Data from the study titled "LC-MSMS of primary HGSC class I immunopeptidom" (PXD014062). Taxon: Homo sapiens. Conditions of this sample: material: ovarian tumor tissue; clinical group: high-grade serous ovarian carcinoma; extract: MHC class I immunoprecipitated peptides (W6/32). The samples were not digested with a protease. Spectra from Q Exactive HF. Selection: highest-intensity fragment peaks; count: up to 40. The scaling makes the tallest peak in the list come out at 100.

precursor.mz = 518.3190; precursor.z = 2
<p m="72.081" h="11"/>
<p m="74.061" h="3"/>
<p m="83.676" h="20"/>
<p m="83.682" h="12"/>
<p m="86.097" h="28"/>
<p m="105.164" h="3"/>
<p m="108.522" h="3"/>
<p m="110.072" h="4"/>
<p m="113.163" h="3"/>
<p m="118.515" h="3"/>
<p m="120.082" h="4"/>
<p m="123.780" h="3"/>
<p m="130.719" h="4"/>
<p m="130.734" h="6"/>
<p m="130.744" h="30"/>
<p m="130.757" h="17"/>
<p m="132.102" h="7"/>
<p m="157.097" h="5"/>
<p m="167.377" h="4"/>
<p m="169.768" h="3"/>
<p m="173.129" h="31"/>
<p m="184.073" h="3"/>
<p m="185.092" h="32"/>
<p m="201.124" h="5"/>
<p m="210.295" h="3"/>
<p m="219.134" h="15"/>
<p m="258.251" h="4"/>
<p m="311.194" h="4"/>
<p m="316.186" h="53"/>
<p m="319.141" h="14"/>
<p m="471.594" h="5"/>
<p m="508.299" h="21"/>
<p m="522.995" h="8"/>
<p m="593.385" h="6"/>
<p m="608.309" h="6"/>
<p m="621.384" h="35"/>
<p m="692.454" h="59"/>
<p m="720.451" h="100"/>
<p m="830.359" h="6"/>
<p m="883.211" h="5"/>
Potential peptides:
* TRIHLVPSL (confident)
Error: -0.2 ppm
Matched intensity: 66%
Bond coverage: 5 of 8
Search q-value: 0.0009
From protein: Adipocyte enhancer-binding protein 1 (AEBP1, Q8IUX7)
Residues whose order the peaks leave open: T1-H4
Fragment assignments:
Imm-V: 72.081
a(1): 74.061
Imm-L/I: 86.097
Imm-H: 110.072
y(1): 132.102
internal-PS-CO: 157.097
internal-PS: 185.092
y(2)-H2O: 201.124
y(2): 219.134
b(5) 2+: 311.194
y(3): 316.186
b(4): 508.299
a(5): 593.385
b(5): 621.384
a(6): 692.454
b(6): 720.451